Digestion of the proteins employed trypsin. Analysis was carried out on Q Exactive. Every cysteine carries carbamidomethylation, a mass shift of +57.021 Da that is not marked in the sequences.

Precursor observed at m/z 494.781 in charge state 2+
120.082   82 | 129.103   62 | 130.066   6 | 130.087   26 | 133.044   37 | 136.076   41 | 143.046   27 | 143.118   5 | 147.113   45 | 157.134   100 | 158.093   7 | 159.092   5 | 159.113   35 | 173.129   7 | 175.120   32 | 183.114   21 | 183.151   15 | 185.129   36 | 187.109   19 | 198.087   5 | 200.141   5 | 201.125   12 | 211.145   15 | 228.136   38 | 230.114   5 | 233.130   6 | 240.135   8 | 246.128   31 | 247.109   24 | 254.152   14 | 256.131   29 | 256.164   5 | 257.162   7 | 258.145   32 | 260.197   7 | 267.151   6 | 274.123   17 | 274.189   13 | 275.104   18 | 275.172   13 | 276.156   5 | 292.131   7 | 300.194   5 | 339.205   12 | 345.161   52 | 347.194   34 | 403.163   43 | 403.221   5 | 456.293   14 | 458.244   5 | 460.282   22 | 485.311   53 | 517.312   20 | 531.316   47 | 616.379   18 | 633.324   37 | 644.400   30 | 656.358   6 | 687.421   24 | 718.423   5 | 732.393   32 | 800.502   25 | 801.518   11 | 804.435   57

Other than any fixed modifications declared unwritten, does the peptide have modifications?
The answer is no.

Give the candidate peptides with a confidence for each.
ALCLALAEK (high, 99%)

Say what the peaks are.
[(157.134, "a2"), (129.103, "y1-H2O"), (804.435, "y7"), (345.161, "b3"), (531.316, "y5"), (147.113, "y1"), (133.044, "imm(C(cam))"), (185.129, "b2"), (347.194, "y3"), (258.145, "y2-H2O"), (644.400, "y6"), (130.087, "y1-NH3"), (460.282, "y4"), (458.244, "b4"), (276.156, "y2")]

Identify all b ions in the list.
b2, b3 and b4.